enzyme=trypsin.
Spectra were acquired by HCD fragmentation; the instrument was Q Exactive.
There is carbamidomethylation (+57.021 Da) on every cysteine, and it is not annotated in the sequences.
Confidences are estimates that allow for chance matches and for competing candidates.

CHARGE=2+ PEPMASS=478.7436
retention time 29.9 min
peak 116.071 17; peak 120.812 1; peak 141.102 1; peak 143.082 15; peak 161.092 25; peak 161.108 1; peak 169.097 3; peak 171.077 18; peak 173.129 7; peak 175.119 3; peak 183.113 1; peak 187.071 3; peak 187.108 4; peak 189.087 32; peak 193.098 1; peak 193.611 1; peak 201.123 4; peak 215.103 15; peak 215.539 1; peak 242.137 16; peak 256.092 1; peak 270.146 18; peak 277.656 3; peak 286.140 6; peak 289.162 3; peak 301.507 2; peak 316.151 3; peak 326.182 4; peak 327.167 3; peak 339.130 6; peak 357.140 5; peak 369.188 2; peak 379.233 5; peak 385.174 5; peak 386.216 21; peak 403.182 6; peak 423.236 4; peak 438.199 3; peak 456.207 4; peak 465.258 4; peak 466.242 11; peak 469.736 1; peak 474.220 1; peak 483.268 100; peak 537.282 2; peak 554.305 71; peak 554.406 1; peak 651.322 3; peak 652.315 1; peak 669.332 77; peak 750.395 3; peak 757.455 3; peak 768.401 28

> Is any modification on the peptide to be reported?
Modifications to report: none.

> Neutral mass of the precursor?
955.473 Da, i.e. (m/z − 1.00728) × 2.

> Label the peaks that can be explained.
- 175.12: y1 +R
- 289.16: y3 +GG
- 386.22: y4 +P
- 483.27: y5 +P
- 242.14: y5(2+)
- 554.31: y6 +A
- 277.66: y6(2+)
- 669.33: y7 +D
- 768.40: y8 +V
- 189.09: b2 +ST
- 403.18: b4 +VD
- 474.22: b5 +A
- 369.19: y4-NH3
- 466.24: y5-NH3
- 537.28: y6-NH3
- 651.32: y7-H2O
- 750.40: y8-H2O
- 171.08: b2-H2O
- 270.15: b3-H2O
- 385.17: b4-H2O
- 456.21: b5-H2O
- 161.09: a2
- 469.74: precursor-H2O(2+)
- 141.10: int AP-CO
- 169.10: int AP
- 173.13: int TV-CO
- 183.11: int TV-H2O
- 187.07: int DA
- 187.11: int VD-CO
- 201.12: int TV
- 215.10: int VD
- 286.14: int VDA
- 316.15: int TVD

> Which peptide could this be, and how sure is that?
STVDAPPGGR
Assignment confidence: 99%

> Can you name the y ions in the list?
y1, y3, y4, y5, y6, y7 and y8.

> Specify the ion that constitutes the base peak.
The ion y5 gives the peak at m/z 483.268; it corresponds to the last 5 residues (PPGGR), charge 1+.

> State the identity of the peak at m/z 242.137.
m/z 242.137 represents y5(2+), namely the last 5 residues (PPGGR), charge 2+.

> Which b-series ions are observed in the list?
b2, b4 and b5.